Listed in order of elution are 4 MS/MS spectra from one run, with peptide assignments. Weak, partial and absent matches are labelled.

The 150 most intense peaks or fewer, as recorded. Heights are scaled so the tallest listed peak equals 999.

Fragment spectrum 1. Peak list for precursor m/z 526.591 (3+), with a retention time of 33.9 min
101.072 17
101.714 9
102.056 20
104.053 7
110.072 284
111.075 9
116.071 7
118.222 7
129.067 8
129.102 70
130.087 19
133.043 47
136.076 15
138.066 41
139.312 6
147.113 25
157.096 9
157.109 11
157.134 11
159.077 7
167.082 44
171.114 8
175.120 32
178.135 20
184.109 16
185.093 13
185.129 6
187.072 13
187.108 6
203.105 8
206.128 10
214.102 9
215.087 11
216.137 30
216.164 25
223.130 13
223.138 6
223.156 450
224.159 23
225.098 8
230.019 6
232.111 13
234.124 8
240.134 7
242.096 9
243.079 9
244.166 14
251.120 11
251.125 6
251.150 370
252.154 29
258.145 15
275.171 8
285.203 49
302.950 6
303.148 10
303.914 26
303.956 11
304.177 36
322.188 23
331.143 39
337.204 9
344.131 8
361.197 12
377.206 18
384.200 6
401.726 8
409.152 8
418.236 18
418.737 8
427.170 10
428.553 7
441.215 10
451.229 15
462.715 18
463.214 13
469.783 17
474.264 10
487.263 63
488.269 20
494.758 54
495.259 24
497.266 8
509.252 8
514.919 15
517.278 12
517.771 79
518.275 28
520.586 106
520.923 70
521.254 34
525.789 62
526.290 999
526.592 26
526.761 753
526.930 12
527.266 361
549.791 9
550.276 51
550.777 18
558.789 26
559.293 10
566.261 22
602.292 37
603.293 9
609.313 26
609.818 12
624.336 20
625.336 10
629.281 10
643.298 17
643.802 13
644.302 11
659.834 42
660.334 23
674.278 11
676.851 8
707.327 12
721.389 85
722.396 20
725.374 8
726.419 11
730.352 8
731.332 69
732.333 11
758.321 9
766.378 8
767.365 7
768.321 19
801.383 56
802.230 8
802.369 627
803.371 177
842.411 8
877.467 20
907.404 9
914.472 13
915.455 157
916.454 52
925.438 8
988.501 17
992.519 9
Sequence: QMTTQGEELREQK
Confidence: 0.90
Explained peaks:
- 101.072: a1
- 102.056: E immonium
- 104.053: M immonium
- 129.102: y1-H2O
- 130.087: y1-NH3
- 147.113: y1
- 232.111: a2
- 242.096: b2-H2O
- 243.079: b2-NH3
- 258.145: y2-NH3
- 275.171: y2
- 337.204: y5++
- 344.131: b3-NH3
- 401.726: y6++
- 494.758: y8++
- 495.259: y8++ iso1
- 520.586: precursor-H2O+++
- 520.923: precursor-H2O+++ iso1
- 521.254: precursor-H2O+++ iso2
- 526.592: precursor+++
- 526.930: precursor+++ iso1
- 549.791: y9-H2O++
- 550.276: y9-NH3++
- 550.777: y9-NH3++ iso1
- 558.789: y9++
- 559.293: y9++ iso1
- 609.313: y10++
- 609.818: y10++ iso1
- 629.281: b6-H2O
- 643.298: b11-H2O++
- 643.802: b11-H2O++ iso1
- 644.302: b11-H2O++ iso2
- 659.834: y11++
- 660.334: y11++ iso1
- 707.327: b12-H2O++
- 758.321: b7-H2O
- 914.472: y7-NH3
- 988.501: y8

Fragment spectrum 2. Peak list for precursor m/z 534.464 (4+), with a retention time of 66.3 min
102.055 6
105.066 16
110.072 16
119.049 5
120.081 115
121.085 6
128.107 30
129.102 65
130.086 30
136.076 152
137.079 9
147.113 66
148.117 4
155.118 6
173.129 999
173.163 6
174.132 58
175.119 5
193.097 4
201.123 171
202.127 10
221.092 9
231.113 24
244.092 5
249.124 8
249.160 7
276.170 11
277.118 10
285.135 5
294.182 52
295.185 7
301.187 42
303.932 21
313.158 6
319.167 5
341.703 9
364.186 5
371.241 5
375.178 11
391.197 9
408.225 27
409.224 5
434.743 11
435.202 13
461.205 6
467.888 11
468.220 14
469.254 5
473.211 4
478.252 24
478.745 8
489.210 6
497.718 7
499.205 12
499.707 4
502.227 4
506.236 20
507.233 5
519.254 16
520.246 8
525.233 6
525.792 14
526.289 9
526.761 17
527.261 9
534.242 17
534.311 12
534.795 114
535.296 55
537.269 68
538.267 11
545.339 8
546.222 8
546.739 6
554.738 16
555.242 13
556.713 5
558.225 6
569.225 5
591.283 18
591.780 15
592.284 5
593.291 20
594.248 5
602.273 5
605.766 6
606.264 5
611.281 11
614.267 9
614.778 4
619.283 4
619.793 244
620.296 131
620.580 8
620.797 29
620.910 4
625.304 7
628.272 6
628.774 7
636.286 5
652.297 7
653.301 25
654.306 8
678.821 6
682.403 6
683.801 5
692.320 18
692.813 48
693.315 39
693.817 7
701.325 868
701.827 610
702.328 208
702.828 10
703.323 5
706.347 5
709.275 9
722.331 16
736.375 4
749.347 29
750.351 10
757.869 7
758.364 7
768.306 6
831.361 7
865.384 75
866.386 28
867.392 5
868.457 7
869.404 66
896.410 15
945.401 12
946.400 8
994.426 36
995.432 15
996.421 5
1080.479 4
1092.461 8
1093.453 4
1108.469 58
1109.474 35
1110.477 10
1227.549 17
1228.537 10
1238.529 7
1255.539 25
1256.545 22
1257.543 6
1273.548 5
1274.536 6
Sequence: EFGEHFEFDC[Carbamidomethyl]KDC[Carbamidomethyl]VC[Carbamidomethyl]R
Confidence: 0.60
Also possible: something unlisted, probability 0.40
Explained peaks:
- 102.055: a1
- 110.072: H immonium
- 120.081: F immonium
- 121.085: F immonium iso1
- 175.119: y1
- 249.124: a2
- 277.118: b2
- 499.205: y7++
- 499.707: y7++ iso1
- 556.713: y8++
- 558.225: y12+++
- 594.248: y4
- 709.275: y5
- 768.306: y11++

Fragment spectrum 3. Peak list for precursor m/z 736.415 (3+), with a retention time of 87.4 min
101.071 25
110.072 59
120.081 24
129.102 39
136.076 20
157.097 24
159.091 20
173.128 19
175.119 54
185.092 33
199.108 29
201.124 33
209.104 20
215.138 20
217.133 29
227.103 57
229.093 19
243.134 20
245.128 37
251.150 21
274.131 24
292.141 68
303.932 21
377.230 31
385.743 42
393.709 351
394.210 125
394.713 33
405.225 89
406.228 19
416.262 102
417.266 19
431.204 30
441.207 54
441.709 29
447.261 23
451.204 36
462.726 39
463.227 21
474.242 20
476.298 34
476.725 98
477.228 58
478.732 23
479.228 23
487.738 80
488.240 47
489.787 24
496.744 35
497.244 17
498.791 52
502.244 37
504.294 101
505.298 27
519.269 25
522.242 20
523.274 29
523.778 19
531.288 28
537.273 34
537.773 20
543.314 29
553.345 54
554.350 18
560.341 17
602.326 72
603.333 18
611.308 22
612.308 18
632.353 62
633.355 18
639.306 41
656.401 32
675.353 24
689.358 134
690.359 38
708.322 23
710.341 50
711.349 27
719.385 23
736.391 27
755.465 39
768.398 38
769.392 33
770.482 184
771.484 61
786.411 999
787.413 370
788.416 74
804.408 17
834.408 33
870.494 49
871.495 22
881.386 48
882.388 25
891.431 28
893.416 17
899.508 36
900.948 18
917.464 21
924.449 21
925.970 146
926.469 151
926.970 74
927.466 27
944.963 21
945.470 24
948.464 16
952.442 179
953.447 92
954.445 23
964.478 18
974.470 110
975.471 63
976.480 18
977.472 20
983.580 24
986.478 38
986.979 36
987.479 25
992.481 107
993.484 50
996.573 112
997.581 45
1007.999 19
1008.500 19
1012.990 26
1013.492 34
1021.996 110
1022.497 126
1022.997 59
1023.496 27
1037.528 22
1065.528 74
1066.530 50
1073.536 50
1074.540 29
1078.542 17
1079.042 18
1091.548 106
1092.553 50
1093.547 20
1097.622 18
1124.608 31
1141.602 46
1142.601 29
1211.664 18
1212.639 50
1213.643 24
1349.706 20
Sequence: ISDKVLVDINNPEPLIQTAK
Confidence: 0.90
Explained peaks:
- 101.071: Q immonium
- 129.102: y1-H2O
- 173.128: a2
- 201.124: b2
- 377.230: y7-NH3++
- 385.743: y7++
- 447.261: y4
- 489.787: y9-H2O++
- 498.791: y9++
- 543.314: b5
- 560.341: y5
- 656.401: b6
- 719.385: b13++
- 755.465: b7
- 770.482: y7
- 771.484: y7 iso1
- 870.494: b8
- 871.495: b8 iso1
- 983.580: b9
- 996.573: y9
- 997.581: y9 iso1
- 1097.622: b10
- 1211.664: b11

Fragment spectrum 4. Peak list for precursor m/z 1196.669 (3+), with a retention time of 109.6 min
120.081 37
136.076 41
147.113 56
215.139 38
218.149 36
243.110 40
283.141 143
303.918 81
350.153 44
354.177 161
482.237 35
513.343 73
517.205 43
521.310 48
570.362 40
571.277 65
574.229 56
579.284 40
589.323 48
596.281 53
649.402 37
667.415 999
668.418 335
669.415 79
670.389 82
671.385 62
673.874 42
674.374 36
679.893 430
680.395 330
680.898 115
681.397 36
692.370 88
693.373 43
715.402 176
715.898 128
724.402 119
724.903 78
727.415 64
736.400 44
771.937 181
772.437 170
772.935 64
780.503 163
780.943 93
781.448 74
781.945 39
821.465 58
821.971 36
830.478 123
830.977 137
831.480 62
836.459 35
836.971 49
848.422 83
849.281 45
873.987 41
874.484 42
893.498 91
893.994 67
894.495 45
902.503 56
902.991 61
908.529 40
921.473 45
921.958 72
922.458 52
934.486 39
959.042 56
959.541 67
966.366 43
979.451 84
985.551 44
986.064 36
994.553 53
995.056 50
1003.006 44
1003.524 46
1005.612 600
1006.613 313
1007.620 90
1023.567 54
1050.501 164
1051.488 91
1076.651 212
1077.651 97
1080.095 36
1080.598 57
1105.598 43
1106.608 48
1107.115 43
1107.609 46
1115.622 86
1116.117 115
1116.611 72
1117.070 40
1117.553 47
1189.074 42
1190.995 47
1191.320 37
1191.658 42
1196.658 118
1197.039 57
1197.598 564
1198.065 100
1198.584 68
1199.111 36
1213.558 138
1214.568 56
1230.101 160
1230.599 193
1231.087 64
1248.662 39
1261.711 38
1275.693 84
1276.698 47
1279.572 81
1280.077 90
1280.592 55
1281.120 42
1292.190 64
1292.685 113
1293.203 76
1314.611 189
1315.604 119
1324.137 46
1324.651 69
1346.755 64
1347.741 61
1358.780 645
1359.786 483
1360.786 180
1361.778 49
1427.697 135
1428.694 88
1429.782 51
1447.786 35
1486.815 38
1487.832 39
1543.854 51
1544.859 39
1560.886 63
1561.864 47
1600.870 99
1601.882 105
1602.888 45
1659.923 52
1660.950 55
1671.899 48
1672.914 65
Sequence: TIEGLRGPPPSGIATLVSGIAGGGAPGQAPGALPGPGLVK
Confidence: 0.99
Explained peaks:
- 147.113: y1
- 215.139: b2
- 243.110: int. AGGG
- 283.141: int. PGQ
- 354.177: int. APGQ
- 513.343: y5
- 521.310: int. PGPGLV
- 570.362: y6
- 667.415: y7
- 668.418: y7 iso1
- 670.389: b6
- 673.874: b14++
- 674.374: b14++ iso1
- 679.893: y15++
- 680.395: y15++ iso1
- 680.898: y15++ iso2
- 681.397: y15++ iso3
- 715.402: y16++
- 715.898: y16++ iso1
- 724.402: b15++
- 724.903: b15++ iso1
- 727.415: b7
- 771.937: b16-H2O++
- 772.437: b16-H2O++ iso1
- 772.935: b16-H2O++ iso2
- 780.503: y8
- 780.943: b16++
- 781.448: b16++ iso1
- 781.945: b16++ iso2
- 821.465: b17-H2O++
- 821.971: b17-H2O++ iso1
- 830.478: b17++
- 830.977: b17++ iso1
- 831.480: b17++ iso2
- 836.459: y20++
- 873.987: b18++
- 874.484: b18++ iso1
- 893.498: b19-H2O++
- 893.994: b19-H2O++ iso1
- 894.495: b19-H2O++ iso2
- 902.503: b19++
- 959.042: b20++
- 959.541: b20++ iso1
- 985.551: b21-H2O++
- 994.553: b21++
- 995.056: b21++ iso1
- 1005.612: y11
- 1006.613: y11 iso1
- 1007.620: y11 iso2
- 1076.651: y12
- 1077.651: y12 iso1
- 1080.095: b24++
- 1080.598: b24++ iso1
- 1105.598: b11
- 1106.608: b25-H2O++
- 1107.115: b25-H2O++ iso1
- 1107.609: b25-H2O++ iso2
- 1115.622: b25++
- 1116.117: b25++ iso1
- 1116.611: b25++ iso2
- 1190.995: precursor-NH3+++
- 1191.320: precursor-NH3+++ iso1
- 1191.658: precursor-NH3+++ iso2
- 1261.711: y14
- 1275.693: b13
- 1276.698: b13 iso1
- 1292.190: b29++
- 1292.685: b29++ iso1
- 1346.755: b14
- 1358.780: y15
- 1359.786: y15 iso1
- 1360.786: y15 iso2
- 1361.778: y15 iso3
- 1429.782: b15-H2O
- 1447.786: b15
- 1486.815: y17
- 1543.854: y18
- 1544.859: y18 iso1
- 1560.886: b16
- 1600.870: y19
- 1601.882: y19 iso1
- 1602.888: y19 iso2
- 1659.923: b17
- 1671.899: y20
- 1672.914: y20 iso1

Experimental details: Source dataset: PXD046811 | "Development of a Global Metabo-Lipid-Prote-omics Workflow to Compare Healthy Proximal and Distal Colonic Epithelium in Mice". Derived from Mus musculus. Experimental condition: genotype: wild type; health: healthy. The digesting enzyme was trypsin. The fragmentation method was HCD, and the measurements were made on Q Exactive HF-X.